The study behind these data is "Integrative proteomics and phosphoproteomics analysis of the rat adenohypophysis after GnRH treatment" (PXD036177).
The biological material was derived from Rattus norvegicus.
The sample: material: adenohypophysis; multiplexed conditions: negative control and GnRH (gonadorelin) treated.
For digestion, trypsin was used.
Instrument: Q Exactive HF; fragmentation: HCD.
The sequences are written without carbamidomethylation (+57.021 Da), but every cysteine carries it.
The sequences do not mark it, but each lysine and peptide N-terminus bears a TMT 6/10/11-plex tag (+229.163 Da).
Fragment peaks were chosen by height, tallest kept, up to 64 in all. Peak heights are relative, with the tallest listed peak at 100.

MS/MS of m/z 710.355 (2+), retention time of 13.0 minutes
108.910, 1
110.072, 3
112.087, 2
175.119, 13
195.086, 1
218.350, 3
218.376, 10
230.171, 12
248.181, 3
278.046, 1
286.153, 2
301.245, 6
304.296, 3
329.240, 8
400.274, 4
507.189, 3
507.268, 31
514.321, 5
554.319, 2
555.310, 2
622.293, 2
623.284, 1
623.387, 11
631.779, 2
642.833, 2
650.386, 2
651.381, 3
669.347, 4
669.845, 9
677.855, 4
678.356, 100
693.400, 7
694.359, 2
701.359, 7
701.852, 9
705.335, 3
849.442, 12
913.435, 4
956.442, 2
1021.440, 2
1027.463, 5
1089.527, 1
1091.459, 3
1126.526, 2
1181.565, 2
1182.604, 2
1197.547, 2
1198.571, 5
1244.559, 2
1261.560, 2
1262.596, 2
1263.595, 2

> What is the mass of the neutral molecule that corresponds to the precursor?
Multiplying (m/z − 1.00728) by 2 gives a neutral mass of 1418.695 Da.

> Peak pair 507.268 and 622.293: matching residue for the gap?
Observed difference: 115.025. Matching residue: aspartate (D). Residue mass: 115.027.

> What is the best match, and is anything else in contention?
1. VANHM[+15.9949]DGFQR (99%)

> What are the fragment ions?
175.119 -> y1, 507.268 -> y4, 622.293 -> y5, 1091.459 -> y9, 329.240 -> b1, 400.274 -> b2, 514.321 -> b3, 651.381 -> b4, 913.435 -> b6, 286.153 -> y2-17, 705.335 -> y6-64, 849.442 -> b6-64, 301.245 -> a1, 623.387 -> a4, 678.356 -> precursor-64^2+, 701.359 -> precursor-18^2+, 701.852 -> precursor-17^2+, 110.072 -> immonium H, 112.087 -> immonium R-17, 230.171 -> whole tag

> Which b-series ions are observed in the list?
b1, b2, b3, b4 and b6.

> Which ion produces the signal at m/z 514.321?
m/z 514.321, ion b3, the first 3 residues (VAN), charge 1+.

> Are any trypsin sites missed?
No, none.